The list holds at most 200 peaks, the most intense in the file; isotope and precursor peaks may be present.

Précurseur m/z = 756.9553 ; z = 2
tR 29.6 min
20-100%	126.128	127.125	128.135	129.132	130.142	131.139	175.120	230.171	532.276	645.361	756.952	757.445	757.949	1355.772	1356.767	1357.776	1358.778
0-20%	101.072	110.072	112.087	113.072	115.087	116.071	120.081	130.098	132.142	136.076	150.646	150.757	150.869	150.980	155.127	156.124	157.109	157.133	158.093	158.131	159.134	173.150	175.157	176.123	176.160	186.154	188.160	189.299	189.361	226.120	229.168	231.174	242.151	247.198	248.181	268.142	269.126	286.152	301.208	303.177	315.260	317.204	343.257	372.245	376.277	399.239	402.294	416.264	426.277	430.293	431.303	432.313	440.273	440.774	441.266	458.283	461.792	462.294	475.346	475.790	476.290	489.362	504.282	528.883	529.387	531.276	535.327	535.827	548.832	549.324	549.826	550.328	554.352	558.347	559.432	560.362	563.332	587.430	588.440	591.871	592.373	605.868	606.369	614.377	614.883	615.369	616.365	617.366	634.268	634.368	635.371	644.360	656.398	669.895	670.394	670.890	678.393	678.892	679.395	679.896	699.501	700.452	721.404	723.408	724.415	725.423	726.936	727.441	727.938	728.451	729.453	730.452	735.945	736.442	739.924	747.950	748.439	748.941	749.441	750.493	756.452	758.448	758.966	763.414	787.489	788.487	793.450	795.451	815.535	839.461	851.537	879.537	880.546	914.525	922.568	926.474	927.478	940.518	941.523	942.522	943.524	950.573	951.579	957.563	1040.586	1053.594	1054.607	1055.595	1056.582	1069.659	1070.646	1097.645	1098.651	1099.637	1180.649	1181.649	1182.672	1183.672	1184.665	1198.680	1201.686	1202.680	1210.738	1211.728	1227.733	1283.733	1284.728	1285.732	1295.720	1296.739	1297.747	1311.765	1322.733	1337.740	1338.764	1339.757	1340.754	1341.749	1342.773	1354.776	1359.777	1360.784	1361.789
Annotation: 175.120 [y1 +R] | 303.177 [y2 +Q] | 416.264 [y3 +L] | 563.332 [y4 +F] | 634.368 [y5 +A] | 763.414 [y6 +E] | 926.474 [y7 +Y] | 587.430 [b1 +[TMT6plex]-K[TMT6plex]] | 750.493 [b2 +Y] | 879.537 [b3 +E] | 950.573 [b4 +A] | 475.790 [b4++] | 1097.645 [b5 +F] | 549.324 [b5++] | 1210.738 [b6 +L] | 605.868 [b6++] | 669.895 [b7++ +Q] | 157.109 [y1-H2O] | 158.093 [y1-NH3] | 286.152 [y2-NH3] | 399.239 [y3-NH3] | 559.432 [a1] | 851.537 [a3] | 747.950 [p-H2O++] | 748.439 [p-NH3++] | 756.952 [p++] | 101.072 [immonium Q] | 112.087 [immonium R-NH3] | 120.081 [immonium F] | 136.076 [immonium Y] | 230.171 [intact tag] | 126.128 [reporter ion] | 127.125 [reporter ion] | 128.135 [reporter ion] | 129.132 [reporter ion] | 130.142 [reporter ion] | 131.139 [reporter ion] | 132.142 [reporter ion isotope] | 176.123 [y1 isotope] | 231.174 [intact tag isotope] | 476.290 [b4++ isotope] | 549.826 [b5++ isotope] | 550.328 [b5++ 2nd isotope] | 606.369 [b6++ isotope] | 635.371 [y5 isotope] | 670.394 [b7++ isotope] | 748.941 [p-NH3++ isotope] | 749.441 [p-NH3++ 2nd isotope] | 880.546 [b3 isotope] | 927.478 [y7 isotope] | 951.579 [b4 isotope] | 1098.651 [b5 isotope]
Ranked matches:
- [TMT6plex]-K[TMT6plex]YEAFLQR, probability 99%
Monoisotopic mass: 1511.8866 Da | Precursor mass error: +6.2 ppm | Bond coverage: 7 of 7 | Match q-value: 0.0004 | Neutral mass: 1511.896 Da | Residues the ladder does not order: none

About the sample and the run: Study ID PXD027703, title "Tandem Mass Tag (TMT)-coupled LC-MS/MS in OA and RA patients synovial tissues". The biological material was derived from Homo sapiens. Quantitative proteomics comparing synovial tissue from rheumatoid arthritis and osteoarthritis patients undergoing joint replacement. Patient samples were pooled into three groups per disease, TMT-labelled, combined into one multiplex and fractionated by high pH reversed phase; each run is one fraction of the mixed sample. Conditions of this sample: run type: fraction series; material: synovial tissue; mixed groups: rheumatoid arthritis pools and osteoarthritis pools; extract: high pH reversed-phase peptide fraction. Digestion was done with trypsin. Fragment spectra were generated by HCD and measured on Q Exactive.